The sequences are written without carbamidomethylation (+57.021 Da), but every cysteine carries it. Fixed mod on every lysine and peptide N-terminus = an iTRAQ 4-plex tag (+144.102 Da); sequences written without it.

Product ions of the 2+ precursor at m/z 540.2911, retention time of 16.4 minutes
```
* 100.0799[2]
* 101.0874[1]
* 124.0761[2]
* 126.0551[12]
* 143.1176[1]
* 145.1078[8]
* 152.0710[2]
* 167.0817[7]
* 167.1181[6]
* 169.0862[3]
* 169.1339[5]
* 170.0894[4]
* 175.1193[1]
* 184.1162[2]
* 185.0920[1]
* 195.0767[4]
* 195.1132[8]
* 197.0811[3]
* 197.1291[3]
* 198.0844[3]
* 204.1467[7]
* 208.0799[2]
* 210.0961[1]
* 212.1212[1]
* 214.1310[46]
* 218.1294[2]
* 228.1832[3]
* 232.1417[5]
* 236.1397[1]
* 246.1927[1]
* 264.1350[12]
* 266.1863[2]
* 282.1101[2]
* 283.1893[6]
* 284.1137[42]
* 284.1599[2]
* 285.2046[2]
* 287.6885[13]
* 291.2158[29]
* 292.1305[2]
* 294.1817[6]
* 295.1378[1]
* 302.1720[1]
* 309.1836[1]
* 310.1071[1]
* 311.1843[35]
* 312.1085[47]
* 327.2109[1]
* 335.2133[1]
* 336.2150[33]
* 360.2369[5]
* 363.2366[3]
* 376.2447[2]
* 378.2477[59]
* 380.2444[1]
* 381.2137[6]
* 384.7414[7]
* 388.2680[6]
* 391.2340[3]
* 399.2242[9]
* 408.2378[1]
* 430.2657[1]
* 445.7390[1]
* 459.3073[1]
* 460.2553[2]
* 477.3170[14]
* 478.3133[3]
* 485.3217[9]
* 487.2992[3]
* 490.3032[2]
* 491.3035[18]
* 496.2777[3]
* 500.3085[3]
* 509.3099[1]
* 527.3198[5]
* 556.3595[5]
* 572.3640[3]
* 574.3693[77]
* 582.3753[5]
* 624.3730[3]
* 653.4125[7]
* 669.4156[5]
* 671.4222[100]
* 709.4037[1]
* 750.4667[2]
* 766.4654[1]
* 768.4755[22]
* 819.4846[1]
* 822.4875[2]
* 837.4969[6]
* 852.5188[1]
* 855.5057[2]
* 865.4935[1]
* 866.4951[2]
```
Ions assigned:
y1 291.22
y2 378.25
y3 477.32
y4 574.37
y4²⁺ 287.69
y5 671.42
y5²⁺ 336.22
y6 768.48
y6²⁺ 384.74
b1 312.11
y2-H2O 360.24
y3-H2O 459.31
y4-H2O 556.36
y5-H2O 653.41
y5-H2O²⁺ 327.21
y6-H2O 750.47
b2-H3PO4 311.18
b3-H3PO4 408.24
a1 284.11
precursor-H3PO4²⁺ 491.30
internal-PP-CO 167.12
internal-PV-CO 169.13
internal-PP 195.11
internal-PV 197.13
internal-PVS 284.16
internal-PPV 294.18
internal-PPVS 381.21
internal-PPPV 391.23
Call: S(ph)PPPVSK (prob. 99%)
Precursor mass error: +0.8 ppm | Bonds covered: 6 of 6 | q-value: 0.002 | Residues the ladder does not order: none

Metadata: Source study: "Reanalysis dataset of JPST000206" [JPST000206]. In terms of species, the sample is from Homo sapiens. Sample conditions: strain: HCT116; material: cells; extract: IMAC phosphopeptide enrichment; itraq mix: metastatic clone (116, 117) and non-metastatic parent clone (114, 115). Digestion was done with trypsin. The spectra were recorded on LTQ Orbitrap Velos.